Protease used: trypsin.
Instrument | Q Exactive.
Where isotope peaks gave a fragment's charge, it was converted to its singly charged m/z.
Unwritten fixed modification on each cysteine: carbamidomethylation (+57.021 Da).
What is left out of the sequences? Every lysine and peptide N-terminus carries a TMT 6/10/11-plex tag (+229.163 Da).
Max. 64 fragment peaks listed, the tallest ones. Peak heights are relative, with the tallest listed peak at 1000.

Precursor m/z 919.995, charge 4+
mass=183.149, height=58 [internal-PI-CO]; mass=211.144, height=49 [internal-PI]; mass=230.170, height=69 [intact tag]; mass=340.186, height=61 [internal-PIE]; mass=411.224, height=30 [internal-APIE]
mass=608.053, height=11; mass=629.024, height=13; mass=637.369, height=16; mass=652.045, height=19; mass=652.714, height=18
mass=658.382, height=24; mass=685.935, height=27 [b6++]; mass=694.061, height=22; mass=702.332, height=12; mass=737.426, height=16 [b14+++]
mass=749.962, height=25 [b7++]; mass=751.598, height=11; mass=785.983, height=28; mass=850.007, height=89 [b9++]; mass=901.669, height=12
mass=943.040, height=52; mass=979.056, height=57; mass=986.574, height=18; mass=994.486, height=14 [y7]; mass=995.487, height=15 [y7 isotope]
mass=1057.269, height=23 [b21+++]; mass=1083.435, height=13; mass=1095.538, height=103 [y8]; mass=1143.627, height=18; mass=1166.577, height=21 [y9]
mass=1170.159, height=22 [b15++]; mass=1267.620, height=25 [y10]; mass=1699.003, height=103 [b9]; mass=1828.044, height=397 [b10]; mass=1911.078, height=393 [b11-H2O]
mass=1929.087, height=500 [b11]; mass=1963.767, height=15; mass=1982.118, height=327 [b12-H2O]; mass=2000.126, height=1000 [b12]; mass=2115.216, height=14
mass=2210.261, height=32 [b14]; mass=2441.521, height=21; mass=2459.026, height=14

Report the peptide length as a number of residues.
Length: 26 residues.

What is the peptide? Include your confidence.
EKKPAEQAEETAPIEATATKEEEGSS (99%)